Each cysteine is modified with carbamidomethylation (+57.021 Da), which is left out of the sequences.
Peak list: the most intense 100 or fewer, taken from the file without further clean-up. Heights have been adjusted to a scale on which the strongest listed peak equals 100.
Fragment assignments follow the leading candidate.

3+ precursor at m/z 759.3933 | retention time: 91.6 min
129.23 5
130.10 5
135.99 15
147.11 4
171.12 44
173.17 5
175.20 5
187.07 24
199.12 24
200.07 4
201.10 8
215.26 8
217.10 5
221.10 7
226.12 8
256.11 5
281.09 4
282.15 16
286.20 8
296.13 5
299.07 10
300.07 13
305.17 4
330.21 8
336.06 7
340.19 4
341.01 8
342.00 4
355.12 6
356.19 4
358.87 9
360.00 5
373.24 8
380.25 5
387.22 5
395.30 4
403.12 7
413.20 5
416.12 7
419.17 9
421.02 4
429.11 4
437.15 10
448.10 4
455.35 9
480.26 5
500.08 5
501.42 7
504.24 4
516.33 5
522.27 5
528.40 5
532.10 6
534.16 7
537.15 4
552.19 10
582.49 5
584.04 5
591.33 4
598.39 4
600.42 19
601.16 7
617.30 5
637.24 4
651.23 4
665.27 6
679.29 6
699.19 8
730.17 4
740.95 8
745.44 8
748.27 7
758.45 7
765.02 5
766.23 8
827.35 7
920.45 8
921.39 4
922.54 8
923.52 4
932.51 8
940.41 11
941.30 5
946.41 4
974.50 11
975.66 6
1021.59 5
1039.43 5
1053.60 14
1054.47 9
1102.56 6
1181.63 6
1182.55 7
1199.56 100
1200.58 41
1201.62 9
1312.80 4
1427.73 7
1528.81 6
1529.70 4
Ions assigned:
imm. Y	135.99
y1	147.11
a2	171.12
y3²⁺	187.07
b2	199.12
b3-H2O	282.15
b3	300.07
b4	413.20
y4	501.42
b5	528.40
y9²⁺	552.19
y5-H2O	598.39
y10²⁺	600.42
y6	745.44
b7	748.27
y13²⁺	765.02
y16²⁺	932.51
b9-H2O	946.41
y8	974.50
y8 isotope	975.66
y18²⁺	1039.43
y9	1102.56
y10	1199.56
y10 isotope	1200.58
y11	1312.80
y12	1427.73
y13	1528.81
y13 isotope	1529.70
Assignment: VVTIDGYTDIPQNDEDKLLK (0.99)
Chemical formula: C100H162N24O36
Intensity explained: 48%
From protein: Cysteine protease (A0A3Q7GBL5)
Residues: 226-245
Taxon: Solanum lycopersicum
Order not fixed by the main ion series: G6-Y7, N13-D14, E15-D16

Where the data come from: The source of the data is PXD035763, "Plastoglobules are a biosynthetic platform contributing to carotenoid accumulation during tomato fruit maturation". Species: Solanum lycopersicum. Sample details: strain: Micro-Tom; material: fruit plastoglobules. The proteins underwent trypsin digestion. Acquisition was done on Orbitrap Exploris 480. Fragment tolerance: 0.5 m/z.